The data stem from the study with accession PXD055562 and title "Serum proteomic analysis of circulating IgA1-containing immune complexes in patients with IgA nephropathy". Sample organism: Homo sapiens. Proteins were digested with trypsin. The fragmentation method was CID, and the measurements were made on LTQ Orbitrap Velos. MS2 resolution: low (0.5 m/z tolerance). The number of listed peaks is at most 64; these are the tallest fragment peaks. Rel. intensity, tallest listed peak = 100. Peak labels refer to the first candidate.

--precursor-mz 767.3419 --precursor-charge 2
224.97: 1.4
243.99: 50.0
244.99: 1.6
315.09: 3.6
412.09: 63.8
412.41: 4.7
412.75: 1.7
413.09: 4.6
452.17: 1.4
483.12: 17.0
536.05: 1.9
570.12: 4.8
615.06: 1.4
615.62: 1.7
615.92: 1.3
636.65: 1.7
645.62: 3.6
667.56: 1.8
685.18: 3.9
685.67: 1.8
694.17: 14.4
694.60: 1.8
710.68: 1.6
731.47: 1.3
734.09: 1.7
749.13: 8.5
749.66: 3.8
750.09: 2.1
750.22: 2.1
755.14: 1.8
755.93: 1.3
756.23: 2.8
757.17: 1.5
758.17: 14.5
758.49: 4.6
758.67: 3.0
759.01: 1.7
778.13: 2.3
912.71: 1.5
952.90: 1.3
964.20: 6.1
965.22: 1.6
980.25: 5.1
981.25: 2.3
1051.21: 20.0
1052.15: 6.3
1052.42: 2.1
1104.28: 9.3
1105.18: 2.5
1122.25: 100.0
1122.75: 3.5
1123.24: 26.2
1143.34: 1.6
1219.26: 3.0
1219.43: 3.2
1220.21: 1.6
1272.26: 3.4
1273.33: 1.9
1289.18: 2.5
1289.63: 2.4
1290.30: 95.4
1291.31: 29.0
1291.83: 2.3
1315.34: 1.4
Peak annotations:
- y2 +PQ, 243.99
- y3 +A, 315.09
- y4 +P, 412.09
- y5 +A, 483.12
- y6 +S, 570.12
- y7 +W, 756.23
- y9 +SH, 980.25
- b7, 778.13
- b8 +W, 964.20
- b9 +S, 1051.21
- b10 +A, 1122.25
- b11 +P, 1219.43
- b12 +A, 1290.30
- b13++ +P, 694.17
- b10-H2O, 1104.28
- b12-H2O, 1272.26
- prec-H2O++, 758.17
- y7 isotope, 757.17
- b8 isotope, 965.22
- y9 isotope, 981.25
- b9 isotope, 1052.15
- b10-H2O isotope, 1105.18
- b12-H2O isotope, 1273.33
- b12 isotope, 1291.31
Leading candidate: LSCSYSHWSAPAPQ - 99%
Modifications: none
Mass error: -1.7 ppm
Share of listed intensity explained: 79%
Bond coverage: 8 of 13
Organism: Homo sapiens
Order taken from the database: L1-Y5, S6-H7